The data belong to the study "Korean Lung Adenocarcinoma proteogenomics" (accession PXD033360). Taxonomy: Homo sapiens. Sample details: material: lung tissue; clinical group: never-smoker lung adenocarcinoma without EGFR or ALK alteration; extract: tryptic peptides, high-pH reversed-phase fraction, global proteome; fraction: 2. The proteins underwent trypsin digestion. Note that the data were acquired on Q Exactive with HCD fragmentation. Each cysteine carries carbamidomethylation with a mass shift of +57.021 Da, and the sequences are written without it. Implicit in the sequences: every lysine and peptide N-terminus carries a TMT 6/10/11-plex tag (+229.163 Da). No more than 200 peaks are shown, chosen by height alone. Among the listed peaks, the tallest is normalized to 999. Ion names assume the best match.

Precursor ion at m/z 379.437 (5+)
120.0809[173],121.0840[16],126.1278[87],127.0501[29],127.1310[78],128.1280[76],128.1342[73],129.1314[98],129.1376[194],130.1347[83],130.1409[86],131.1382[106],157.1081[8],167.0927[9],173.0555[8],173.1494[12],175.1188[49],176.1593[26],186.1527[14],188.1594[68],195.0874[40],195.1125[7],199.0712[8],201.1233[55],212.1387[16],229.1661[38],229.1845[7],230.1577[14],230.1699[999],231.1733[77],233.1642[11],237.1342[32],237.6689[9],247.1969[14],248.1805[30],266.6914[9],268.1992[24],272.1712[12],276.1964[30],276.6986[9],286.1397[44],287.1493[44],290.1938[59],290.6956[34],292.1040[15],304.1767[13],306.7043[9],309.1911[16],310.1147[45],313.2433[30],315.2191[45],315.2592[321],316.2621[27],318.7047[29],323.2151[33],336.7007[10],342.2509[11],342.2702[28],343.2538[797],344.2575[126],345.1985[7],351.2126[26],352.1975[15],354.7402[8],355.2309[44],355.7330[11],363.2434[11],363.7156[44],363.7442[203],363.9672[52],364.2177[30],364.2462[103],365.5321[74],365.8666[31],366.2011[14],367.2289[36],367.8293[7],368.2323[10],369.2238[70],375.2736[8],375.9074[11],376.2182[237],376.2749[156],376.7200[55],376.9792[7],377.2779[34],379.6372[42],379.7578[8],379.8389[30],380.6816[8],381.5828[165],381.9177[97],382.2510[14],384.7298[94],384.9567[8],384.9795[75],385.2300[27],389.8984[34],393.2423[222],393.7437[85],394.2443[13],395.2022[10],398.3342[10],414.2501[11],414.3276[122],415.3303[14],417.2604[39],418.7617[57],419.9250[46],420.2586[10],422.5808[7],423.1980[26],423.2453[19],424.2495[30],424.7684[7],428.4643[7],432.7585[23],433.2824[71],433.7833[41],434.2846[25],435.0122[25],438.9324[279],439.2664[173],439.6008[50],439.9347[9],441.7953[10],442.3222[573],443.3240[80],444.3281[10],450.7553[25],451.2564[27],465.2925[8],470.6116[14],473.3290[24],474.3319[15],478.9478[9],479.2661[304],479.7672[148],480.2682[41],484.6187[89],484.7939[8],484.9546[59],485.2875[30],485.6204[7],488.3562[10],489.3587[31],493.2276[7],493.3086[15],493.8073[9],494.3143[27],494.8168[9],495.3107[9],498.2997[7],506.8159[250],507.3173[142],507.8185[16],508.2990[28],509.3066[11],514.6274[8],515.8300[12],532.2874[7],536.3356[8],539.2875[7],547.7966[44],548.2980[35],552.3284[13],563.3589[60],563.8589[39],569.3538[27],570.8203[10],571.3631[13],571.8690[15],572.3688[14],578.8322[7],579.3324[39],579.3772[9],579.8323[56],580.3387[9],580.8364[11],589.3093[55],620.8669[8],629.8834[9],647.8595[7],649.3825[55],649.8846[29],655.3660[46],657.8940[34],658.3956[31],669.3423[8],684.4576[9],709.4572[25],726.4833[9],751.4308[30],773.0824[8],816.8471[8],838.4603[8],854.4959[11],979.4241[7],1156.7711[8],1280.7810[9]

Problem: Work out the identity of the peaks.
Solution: y1 +K 376.2749, y2 2+ +R 266.6914, y3 2+ +P 315.2191, y4 +P 726.4833, y4 2+ 363.7442, y5 2+ +R 441.7953, y7 2+ +IF 571.8690, y7 3+ 381.5828, y8 3+ +D 419.9250, y9 2+ +G 657.8940, y9 3+ 438.9324, y10 3+ +H 484.6187, b1 +L 343.2538, b2 +V 442.3222, b3 +H 579.3772, b3 2+ 290.1938, b4 2+ +G 318.7047, b5 +D 751.4308, b5 2+ 376.2182, b6 2+ +I 432.7585, b8 3+ +FR 389.8984, y3-NH3 2+ 306.7043, y4-NH3 709.4572, y4-NH3 2+ 355.2309, y5-NH3 2+ 433.2824, y6-NH3 2+ 506.8159, y7-NH3 2+ 563.3589, y8-NH3 2+ 620.8669, y9-NH3 2+ 649.3825, a1 315.2592, a2 414.3276, int. HG-CO 167.0927, int. GD 173.0555, int. HG 195.0874, int. PP 195.1125, int. VH 237.1342, int. GDI 286.1397, int. FR 304.1767, int. HGD 310.1147, int. RPP 351.2126, int. IFR 417.2604, int. HGDI 423.1980, int. RPPR 507.3173, int. DIFR 532.2874, immonium F 120.0809, tag ion 230.1699, tag reporter 126.1278, tag reporter 127.1310, tag reporter 128.1280, tag reporter 128.1342, tag reporter 129.1314, tag reporter 129.1376, tag reporter 130.1347, tag reporter 130.1409, tag reporter 131.1382, immonium F M+1 121.0840, tag ion M+1 231.1733, b3 2+ M+1 290.6956, a1 M+1 316.2621, b1 M+1 344.2575, y4-NH3 2+ M+1 355.7330, y4 2+ M+1 364.2462, b5 2+ M+1 376.7200, y1 M+1 377.2779, y7 3+ M+1 381.9177, y7 3+ M+2 382.2510, a2 M+1 415.3303, y8 3+ M+1 420.2586, y5-NH3 2+ M+1 433.7833, y5-NH3 2+ M+2 434.2846, y9 3+ M+1 439.2664, y9 3+ M+2 439.6008, y9 3+ M+3 439.9347, b2 M+1 443.3240, b2 M+2 444.3281, y10 3+ M+1 484.9546, y10 3+ M+2 485.2875, y10 3+ M+3 485.6204, y7-NH3 2+ M+1 563.8589, y7 2+ M+1 572.3688, y9-NH3 2+ M+1 649.8846, y9 2+ M+1 658.3956

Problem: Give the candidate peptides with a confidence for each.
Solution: LVHGDIFRPPRK, 0.99

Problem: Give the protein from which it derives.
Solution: Transmembrane 9 superfamily member 2 (TM9SF2, Q99805), residues 350 to 361.

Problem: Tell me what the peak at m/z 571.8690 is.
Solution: It is y7 2+ at m/z 571.8690: the last 7 residues (IFRPPRK), charge 2+.